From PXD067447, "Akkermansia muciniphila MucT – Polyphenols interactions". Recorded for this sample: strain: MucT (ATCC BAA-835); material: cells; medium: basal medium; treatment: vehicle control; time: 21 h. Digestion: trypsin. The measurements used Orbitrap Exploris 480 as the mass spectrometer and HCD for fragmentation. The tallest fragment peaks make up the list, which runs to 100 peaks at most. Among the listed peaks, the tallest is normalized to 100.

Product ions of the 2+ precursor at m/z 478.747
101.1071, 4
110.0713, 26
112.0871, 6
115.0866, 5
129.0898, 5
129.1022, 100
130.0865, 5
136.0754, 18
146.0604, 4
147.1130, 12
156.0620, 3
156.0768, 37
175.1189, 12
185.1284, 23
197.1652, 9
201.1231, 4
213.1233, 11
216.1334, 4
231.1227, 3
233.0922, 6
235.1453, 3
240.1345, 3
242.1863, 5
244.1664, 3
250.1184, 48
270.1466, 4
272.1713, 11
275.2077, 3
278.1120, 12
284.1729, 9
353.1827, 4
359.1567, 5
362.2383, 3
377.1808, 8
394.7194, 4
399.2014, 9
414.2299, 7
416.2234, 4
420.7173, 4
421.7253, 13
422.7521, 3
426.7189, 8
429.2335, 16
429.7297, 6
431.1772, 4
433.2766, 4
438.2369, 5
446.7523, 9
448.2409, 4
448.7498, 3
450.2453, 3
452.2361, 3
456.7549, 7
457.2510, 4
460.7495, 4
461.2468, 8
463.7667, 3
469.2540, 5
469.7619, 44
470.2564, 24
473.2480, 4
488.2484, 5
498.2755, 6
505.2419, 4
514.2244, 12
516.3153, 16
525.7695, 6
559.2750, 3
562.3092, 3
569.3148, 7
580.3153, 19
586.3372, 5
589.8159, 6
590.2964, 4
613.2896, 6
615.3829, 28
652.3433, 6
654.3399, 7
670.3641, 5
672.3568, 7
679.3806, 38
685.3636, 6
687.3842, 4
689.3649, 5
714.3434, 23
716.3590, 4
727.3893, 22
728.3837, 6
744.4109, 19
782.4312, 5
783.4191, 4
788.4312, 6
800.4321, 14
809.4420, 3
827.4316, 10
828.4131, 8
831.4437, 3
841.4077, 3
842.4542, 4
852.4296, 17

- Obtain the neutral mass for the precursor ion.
  955.479 Da = 2 × (m/z − 1.00728).

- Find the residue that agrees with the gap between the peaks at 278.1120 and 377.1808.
  Measured gap 99.0688 versus residue mass 99.0684: a match to valine (V).

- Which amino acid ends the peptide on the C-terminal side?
  K = lysine.

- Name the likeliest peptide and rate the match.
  {"NYVM(ox)ASKK": "high"}

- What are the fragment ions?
  147.11 y(1) | 275.21 y(2) | 362.24 y(3) | 433.28 y(4) | 580.32 y(5) | 679.38 y(6) | 842.45 y(7) | 421.73 y(7)²⁺ | 278.11 b(2) | 377.18 b(3) | 129.10 y(1)-H2O | 130.09 y(1)-NH3 | 516.32 y(5)-CH4SO | 562.31 y(5)-H2O | 615.38 y(6)-CH4SO | 250.12 a(2) | 101.11 imm. K | 136.08 imm. Y

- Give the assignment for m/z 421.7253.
  The peak at m/z 421.7253 is assigned to y(7)²⁺, which represents the last 7 residues (YVMASKK), charge 2+.

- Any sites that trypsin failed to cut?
  1, C-terminal to K7.

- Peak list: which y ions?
  y1, y2, y3, y4, y5, y6 and y7.